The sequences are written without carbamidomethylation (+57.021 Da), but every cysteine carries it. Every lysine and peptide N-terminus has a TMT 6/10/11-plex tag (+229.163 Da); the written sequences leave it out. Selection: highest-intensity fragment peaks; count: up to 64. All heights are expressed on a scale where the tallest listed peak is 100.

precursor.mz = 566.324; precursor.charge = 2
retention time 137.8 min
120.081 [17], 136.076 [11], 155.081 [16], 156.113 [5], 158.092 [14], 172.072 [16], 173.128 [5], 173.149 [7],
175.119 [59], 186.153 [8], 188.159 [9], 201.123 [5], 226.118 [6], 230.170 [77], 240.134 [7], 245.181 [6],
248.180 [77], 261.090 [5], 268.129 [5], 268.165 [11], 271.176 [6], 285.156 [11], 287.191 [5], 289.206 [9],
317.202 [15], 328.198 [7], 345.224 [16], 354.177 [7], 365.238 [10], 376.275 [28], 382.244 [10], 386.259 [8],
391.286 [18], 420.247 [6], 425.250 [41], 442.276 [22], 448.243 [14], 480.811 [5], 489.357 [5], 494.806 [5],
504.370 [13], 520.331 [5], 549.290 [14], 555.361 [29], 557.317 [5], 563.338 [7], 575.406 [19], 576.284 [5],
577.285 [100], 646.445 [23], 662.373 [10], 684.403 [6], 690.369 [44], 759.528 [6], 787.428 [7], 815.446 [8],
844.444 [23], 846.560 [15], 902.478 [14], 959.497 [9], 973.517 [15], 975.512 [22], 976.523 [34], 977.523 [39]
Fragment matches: y1 +R = 175.119 | y3 +GL = 345.224 | y4 +P = 442.276 | y5 +I = 555.361 | y6 +E = 684.403 | y7 +M = 815.446 | b1 +S = 317.202 | b2 +M = 448.243 | b3 +E = 577.285 | b4 +I = 690.369 | b5 +P = 787.428 | b6 +G = 844.444 | y1-NH3 = 158.092 | y2-NH3 = 271.176 | y3-NH3 = 328.198 | y4-NH3 = 425.250 | a1 = 289.206 | a2 = 420.247 | a3 = 549.290 | a4 = 662.373 | prec-H2O^2 = 557.317 | PG internal = 155.081 | ME internal = 261.090 | IPG internal = 268.165 | tag ion = 230.170
Proposed sequence: SMEIPGLR
ID confidence: high, 99%
Runners-up: none in contention
Monoisotopic mass: 1130.6321 Da | Bonds covered: 7 of 7 | Protein: Tenascin (TNC, P24821) | Taxon: Homo sapiens | Neutral mass: 1130.633 Da | Order not fixed by the main ion series: none

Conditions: Source species: Homo sapiens. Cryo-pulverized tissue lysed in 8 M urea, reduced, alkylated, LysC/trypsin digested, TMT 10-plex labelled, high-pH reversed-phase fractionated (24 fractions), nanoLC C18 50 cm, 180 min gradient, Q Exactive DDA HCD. Sample conditions: material: lung tissue; clinical group: never-smoker lung adenocarcinoma without EGFR or ALK alteration; extract: tryptic peptides, high-pH reversed-phase fraction, global proteome; fraction: 2. The proteins underwent trypsin digestion. Mass spectrometer Q Exactive, fragmentation HCD.